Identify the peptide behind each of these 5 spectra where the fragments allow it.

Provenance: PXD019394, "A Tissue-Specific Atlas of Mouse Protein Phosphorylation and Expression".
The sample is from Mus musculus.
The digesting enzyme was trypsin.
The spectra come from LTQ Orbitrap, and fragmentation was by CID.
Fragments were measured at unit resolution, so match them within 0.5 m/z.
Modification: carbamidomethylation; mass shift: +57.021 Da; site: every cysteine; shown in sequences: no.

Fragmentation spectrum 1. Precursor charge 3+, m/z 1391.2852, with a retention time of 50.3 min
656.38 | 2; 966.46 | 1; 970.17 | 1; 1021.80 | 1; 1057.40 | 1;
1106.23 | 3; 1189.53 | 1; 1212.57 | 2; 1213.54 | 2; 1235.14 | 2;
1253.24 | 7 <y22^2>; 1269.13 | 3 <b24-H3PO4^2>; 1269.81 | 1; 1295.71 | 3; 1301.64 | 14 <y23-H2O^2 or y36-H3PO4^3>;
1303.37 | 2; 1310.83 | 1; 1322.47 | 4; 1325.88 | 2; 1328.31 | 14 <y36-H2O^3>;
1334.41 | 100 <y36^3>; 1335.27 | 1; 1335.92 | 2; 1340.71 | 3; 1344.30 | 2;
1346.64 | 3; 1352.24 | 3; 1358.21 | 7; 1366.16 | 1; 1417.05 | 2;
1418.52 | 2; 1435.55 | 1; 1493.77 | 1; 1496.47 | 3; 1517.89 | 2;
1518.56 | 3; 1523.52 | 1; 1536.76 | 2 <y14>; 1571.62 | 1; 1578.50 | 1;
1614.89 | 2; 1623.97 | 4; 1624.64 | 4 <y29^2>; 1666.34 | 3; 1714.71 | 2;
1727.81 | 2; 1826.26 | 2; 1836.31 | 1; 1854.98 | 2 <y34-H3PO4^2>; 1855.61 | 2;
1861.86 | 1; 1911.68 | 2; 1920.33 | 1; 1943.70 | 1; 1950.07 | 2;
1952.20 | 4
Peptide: VAPPPPALT[Phospho]PDSQTVDSSCKT[Phospho]PEVSFLPEEASEDTGVR isolated at M+1 (prob. 20%); else VAPPPPALT[Phospho]PDSQTVDSS[Phospho]CKTPEVSFLPEEASEDTGVR isolated at M+1 (prob. 10%); else VAPPPPALT[Phospho]PDSQTVDS[Phospho]SCKTPEVSFLPEEASEDTGVR isolated at M+1 (prob. 10%); else VAPPPPALTPDS[Phospho]QTVDSSCKT[Phospho]PEVSFLPEEASEDTGVR isolated at M+1 (prob. 10%)

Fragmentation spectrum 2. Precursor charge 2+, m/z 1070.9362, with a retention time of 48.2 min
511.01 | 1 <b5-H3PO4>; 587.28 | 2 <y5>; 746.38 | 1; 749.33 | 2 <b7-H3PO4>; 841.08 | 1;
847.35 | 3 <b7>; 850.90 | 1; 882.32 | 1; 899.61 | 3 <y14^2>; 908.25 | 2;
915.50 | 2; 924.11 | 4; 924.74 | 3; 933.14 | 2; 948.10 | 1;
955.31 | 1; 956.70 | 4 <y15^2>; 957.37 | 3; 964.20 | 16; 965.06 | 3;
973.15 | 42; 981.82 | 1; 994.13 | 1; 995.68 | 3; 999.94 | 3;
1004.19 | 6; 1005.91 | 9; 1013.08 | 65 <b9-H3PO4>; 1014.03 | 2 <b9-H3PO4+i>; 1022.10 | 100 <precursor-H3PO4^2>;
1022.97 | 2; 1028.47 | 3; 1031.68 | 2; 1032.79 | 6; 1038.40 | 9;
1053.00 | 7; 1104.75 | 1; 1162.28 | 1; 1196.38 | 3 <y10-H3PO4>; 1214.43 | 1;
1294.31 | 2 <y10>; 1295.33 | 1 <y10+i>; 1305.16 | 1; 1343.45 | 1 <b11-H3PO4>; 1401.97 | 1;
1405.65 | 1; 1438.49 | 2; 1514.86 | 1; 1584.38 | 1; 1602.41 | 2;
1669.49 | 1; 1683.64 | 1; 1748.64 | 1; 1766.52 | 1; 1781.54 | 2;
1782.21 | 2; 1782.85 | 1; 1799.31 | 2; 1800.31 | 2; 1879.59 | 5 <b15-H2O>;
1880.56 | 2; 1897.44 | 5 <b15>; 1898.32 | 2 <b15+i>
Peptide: LDNVS[Phospho]HTPS[Phospho]S[Phospho]YIETLPK (prob. 40%); else LDNVS[Phospho]HTPSS[Phospho]Y[Phospho]IETLPK (prob. 20%); else LDNVSHT[Phospho]PS[Phospho]S[Phospho]YIETLPK (prob. 15%); else LDNVSHT[Phospho]PSS[Phospho]Y[Phospho]IETLPK (prob. 5%)
Species: Mus musculus

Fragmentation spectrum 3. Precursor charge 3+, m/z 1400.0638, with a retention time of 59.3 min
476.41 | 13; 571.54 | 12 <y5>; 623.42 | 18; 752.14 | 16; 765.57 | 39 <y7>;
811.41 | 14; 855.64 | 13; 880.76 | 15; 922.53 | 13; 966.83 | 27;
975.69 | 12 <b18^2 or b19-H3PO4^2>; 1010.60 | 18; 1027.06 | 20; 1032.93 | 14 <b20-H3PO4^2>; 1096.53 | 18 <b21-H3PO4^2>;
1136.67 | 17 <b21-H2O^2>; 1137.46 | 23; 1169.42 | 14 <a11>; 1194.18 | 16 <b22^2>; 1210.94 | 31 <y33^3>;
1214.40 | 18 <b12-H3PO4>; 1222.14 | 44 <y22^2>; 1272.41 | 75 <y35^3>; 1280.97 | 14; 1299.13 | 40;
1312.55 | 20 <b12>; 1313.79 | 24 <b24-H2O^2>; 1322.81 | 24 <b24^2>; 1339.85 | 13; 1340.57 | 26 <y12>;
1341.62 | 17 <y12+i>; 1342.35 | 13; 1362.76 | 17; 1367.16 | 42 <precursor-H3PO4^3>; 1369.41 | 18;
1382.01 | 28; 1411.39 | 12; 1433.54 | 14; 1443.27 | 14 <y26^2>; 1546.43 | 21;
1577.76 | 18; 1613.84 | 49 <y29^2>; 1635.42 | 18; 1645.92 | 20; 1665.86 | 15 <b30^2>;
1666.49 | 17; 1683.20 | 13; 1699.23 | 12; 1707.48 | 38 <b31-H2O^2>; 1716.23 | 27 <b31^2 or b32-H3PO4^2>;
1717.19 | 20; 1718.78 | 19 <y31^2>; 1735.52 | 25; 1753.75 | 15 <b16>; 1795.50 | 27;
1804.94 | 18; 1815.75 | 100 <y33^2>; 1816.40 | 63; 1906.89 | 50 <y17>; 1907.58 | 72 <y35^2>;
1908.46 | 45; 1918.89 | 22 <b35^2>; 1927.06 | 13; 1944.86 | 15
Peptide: SQS[Phospho]PSPPPLPEDLEKAPVVLQPEQIVSEEETPPPLLTK isolated at M+2 (prob. 55%); else S[Phospho]QSPSPPPLPEDLEKAPVVLQPEQIVSEEETPPPLLTK isolated at M+2 (prob. 25%); else SQSPS[Phospho]PPPLPEDLEKAPVVLQPEQIVSEEETPPPLLTK isolated at M+2 (prob. 10%)
Species: Mus musculus

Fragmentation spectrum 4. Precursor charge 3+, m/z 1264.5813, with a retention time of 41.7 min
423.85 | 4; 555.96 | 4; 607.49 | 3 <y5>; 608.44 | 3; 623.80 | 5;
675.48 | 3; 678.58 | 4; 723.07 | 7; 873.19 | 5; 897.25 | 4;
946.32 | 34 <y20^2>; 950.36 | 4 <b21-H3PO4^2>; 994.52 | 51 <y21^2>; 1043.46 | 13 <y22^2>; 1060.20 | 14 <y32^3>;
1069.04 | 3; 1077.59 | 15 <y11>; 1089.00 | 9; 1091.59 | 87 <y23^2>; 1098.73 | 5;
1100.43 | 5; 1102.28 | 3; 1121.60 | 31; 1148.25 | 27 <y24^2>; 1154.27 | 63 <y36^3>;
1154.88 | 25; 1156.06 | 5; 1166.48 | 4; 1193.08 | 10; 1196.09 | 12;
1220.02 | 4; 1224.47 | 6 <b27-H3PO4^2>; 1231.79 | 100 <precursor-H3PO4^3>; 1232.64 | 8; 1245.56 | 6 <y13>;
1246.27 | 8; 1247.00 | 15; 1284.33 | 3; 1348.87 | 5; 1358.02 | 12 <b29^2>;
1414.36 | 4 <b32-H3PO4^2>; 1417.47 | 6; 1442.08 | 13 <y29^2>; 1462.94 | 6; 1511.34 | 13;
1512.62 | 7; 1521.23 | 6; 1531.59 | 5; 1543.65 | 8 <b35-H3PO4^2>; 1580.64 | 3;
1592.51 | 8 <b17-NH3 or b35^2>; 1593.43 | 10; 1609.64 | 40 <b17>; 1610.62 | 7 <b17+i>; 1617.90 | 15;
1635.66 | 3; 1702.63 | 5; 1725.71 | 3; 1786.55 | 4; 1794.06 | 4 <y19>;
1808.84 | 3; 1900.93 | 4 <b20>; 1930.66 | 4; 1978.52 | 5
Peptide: ASGDPGAGGAS[Phospho]PRAS[Phospho]PLPPPPPPPGAEPAGPGSTAAPEYK isolated at M+1 (prob. 50%); else AS[Phospho]GDPGAGGASPRAS[Phospho]PLPPPPPPPGAEPAGPGSTAAPEYK isolated at M+1 (prob. 30%); else AS[Phospho]GDPGAGGAS[Phospho]PRASPLPPPPPPPGAEPAGPGSTAAPEYK isolated at M+1 (prob. 10%)
Species: Mus musculus

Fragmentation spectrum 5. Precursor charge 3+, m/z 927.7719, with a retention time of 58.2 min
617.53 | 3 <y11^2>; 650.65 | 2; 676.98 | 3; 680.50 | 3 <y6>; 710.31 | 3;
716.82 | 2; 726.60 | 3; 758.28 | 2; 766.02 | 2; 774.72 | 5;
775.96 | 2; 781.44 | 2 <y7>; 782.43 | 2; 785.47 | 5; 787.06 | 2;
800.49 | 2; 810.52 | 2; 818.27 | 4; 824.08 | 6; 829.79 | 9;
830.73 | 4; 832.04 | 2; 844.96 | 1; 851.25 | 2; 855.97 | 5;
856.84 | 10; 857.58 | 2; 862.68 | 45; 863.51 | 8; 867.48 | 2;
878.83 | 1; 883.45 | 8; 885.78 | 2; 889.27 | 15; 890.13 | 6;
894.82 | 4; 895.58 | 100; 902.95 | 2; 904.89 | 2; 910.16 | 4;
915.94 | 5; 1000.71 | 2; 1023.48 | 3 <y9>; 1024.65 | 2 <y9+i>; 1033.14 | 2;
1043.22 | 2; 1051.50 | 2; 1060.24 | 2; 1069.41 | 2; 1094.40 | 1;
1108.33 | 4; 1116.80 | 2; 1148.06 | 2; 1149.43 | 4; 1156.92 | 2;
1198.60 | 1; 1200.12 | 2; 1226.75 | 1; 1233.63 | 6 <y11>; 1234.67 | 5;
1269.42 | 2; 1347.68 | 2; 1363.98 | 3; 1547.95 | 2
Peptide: SQS[Phospho]S[Phospho]S[Phospho]QFRSQGKPIELTPLPLLK (prob. 30%); else SQS[Phospho]S[Phospho]SQFRS[Phospho]QGKPIELTPLPLLK (prob. 20%); else SQS[Phospho]SS[Phospho]QFRS[Phospho]QGKPIELTPLPLLK (prob. 15%); else S[Phospho]QSS[Phospho]S[Phospho]QFRSQGKPIELTPLPLLK (prob. 5%)